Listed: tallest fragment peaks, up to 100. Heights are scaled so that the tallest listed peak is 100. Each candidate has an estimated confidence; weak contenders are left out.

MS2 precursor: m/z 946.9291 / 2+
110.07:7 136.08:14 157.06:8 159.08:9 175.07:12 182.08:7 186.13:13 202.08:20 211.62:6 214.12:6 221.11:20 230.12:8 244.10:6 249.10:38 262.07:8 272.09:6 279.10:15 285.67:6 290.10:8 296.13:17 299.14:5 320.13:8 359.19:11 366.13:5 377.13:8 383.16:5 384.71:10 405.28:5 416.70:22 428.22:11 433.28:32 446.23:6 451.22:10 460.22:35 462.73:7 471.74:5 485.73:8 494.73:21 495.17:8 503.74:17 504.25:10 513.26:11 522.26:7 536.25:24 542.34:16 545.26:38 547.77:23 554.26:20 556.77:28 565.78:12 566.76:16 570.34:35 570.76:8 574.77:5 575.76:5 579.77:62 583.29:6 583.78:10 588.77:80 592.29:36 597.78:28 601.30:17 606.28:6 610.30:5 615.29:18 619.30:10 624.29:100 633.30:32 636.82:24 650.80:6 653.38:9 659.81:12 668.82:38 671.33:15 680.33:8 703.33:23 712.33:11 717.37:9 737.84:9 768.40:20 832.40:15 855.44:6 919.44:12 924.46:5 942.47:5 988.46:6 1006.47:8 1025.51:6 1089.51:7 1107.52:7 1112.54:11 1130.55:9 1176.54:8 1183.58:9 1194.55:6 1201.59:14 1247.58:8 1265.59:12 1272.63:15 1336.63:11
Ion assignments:
y1	182.08
y2	296.13
y3	383.16
b1	433.28
b2	570.34
b3	717.37
b4	832.40
b5	919.44
b6	1006.47
b7	1107.52
b7++	554.26
b8	1194.55
b8++	597.78
b9	1265.59
b9++	633.30
b10	1336.63
b10++	668.82
b11++	712.33
y2-NH3	279.10
y3-NH3	366.13
b3-CH4SO	653.38
b4-CH4SO	768.40
b5-CH4SO	855.44
b6-CH4SO	942.47
b6-H2O	988.46
b7-H2O	1089.51
b7-H2O++	545.26
b8-CH4SO	1130.55
b8-H2O	1176.54
b8-H2O++	588.77
b9-CH4SO	1201.59
b9-H2O	1247.58
b9-H2O++	624.29
b10-CH4SO	1272.63
b10-H2O++	659.81
b11-H2O++	703.33
a1	405.28
a2	542.34
SS-H2O internal	157.06
SA internal	159.08
SS internal	175.07
SN internal	202.08
SAA internal	230.12
DSS-H2O internal	272.09
DSS internal	290.10
immonium H	110.07
immonium Y	136.08
Hits:
1. (tmtpro)-QHM(ox)DSSTSAASSSNY | 99%
Mods: a TMTpro tag on the N-terminus and oxidation on M3
Calculated mass: 1891.8179 Da
Measured neutral mass: 1891.844 Da
Cleavage: one end was not made by the enzyme

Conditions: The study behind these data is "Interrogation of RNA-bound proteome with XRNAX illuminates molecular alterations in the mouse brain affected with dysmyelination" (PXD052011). The material is from Mus musculus. Trizol phase separation; XRNAX interphase extraction after 254 nm UV crosslinking, silica purification, RNase A; trypsin digestion, on-column TMT labelling, high-pH fractionation; nano-LC PepMap C18, Q Exactive HF-X, HCD, data-dependent acquisition. Proteolysis: trypsin. Spectra were recorded on Q Exactive HF-X using HCD fragmentation.